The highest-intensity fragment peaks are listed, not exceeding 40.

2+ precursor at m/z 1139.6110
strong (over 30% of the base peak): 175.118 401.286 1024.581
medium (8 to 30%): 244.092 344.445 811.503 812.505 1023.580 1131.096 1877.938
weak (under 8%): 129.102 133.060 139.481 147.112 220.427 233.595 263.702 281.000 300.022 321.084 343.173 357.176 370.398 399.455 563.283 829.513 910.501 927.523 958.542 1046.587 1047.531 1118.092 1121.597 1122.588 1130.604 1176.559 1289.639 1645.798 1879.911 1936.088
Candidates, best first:
#1 GERPFVLGPTHEEVITDLIR (high)
PTMs: none
Elemental formula: C102H164N28O31
Bond coverage: 6 of 19
Interpreted peaks: 175.118 y1 | 343.173 b3 | 401.286 y3 | 811.503 y7-H2O | 829.513 y7 | 958.542 y8 | 1046.587 y18(2+) | 1130.604 parent-H2O(2+) | 1131.096 parent-NH3(2+) | 1877.938 b17 | 1936.088 y17

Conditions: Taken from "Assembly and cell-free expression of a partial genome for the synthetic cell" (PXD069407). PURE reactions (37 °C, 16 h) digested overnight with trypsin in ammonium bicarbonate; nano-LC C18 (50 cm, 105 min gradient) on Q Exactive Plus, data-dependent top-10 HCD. Recorded for this sample: material: cell-free expression reaction (PURE system); time: 16 h at 37 °C; extract: tryptic digest. The proteins underwent trypsin digestion.